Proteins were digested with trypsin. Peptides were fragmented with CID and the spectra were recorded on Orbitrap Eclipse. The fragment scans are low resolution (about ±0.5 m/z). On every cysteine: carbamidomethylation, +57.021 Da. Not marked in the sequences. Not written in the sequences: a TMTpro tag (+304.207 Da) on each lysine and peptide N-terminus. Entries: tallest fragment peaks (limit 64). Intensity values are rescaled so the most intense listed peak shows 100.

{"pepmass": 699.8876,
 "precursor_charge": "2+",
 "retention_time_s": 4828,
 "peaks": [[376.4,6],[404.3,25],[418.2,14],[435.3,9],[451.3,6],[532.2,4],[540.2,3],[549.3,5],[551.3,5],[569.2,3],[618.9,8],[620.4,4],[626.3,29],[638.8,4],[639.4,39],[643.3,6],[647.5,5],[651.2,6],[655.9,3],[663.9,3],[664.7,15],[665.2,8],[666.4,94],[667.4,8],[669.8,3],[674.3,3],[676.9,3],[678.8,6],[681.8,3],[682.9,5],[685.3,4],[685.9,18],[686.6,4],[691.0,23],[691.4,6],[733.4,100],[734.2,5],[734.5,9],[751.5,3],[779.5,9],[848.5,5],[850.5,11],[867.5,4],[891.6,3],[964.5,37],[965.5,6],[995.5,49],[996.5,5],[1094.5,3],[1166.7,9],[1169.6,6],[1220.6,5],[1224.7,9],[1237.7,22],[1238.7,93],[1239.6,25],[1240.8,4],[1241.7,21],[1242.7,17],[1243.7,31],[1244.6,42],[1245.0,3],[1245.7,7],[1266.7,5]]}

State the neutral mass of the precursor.
Applying (m/z − 1.00728) × 2 yields 1397.761 Da.

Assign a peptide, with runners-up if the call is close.
VFDLANPYR
Confidence: 0.99

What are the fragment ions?
733.4 y6 | 666.4 b3 | 995.5 y8 | 964.5 b6 | 404.3 b1 | 691.0 prec-H2O 2+ | 418.2 y3-NH3 | 850.5 b5 | 1224.7 b8 | 779.5 b4 | 435.3 y3 | 667.4 b3 isotope | 965.5 b6 isotope | 376.4 a1 | 549.3 y4 | 551.3 b2 | 848.5 y7 | 996.5 y8 isotope | 532.2 y4-NH3 | 620.4 y5 | 751.5 a4

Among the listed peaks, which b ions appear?
b1, b2, b3, b4, b5, b6 and b8.

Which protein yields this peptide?
Putative oxidoreductase (KY5_6139, A0A291QI11), residues 70 to 78.

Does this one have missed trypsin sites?
The peptide contains none.

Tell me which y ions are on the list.
y3, y4, y5, y6, y7 and y8.